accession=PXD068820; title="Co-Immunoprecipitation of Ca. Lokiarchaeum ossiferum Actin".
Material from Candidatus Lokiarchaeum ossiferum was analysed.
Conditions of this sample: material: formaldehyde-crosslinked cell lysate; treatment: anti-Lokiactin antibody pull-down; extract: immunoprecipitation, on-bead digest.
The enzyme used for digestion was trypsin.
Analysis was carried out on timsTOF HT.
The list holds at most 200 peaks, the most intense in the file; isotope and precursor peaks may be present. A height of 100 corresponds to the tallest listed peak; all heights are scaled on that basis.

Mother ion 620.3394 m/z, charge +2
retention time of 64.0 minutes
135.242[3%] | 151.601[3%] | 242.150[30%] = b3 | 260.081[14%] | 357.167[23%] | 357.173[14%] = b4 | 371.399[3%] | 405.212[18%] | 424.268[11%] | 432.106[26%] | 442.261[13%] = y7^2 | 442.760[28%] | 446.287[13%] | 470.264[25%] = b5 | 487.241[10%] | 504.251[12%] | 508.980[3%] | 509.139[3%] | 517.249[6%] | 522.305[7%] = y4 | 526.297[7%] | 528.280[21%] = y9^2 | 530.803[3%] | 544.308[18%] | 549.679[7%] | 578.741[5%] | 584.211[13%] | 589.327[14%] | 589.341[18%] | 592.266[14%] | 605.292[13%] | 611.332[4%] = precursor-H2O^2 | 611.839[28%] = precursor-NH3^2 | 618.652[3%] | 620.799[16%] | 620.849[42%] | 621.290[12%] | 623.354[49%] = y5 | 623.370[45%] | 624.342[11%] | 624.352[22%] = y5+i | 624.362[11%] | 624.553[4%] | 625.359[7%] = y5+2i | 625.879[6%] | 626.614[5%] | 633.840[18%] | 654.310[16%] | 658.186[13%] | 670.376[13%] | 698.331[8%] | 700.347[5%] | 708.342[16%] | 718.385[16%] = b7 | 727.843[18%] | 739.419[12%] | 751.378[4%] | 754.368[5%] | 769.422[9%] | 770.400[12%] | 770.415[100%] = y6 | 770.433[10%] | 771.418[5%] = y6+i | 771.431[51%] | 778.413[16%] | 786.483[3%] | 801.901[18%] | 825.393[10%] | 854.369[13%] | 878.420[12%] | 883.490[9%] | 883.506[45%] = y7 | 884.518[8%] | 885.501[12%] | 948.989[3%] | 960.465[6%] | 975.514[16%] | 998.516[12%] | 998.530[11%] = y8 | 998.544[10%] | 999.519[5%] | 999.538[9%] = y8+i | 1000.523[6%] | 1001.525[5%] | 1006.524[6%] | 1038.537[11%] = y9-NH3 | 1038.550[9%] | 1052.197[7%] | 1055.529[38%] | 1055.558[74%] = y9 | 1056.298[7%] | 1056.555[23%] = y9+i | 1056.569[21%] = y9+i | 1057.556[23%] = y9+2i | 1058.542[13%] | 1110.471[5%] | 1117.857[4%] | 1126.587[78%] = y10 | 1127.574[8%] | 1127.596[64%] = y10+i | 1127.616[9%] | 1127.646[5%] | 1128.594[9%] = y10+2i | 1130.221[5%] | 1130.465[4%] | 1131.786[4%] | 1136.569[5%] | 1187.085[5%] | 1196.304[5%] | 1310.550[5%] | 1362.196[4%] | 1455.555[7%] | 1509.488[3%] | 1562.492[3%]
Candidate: LAGDLFTSLFR
ID confidence: near certain
Chemical formula: C58H90N14O16
Calculated monoisotopic mass: 1238.6659 Da
Intensity explained: 42%
Cleavages seen: 7 of 10
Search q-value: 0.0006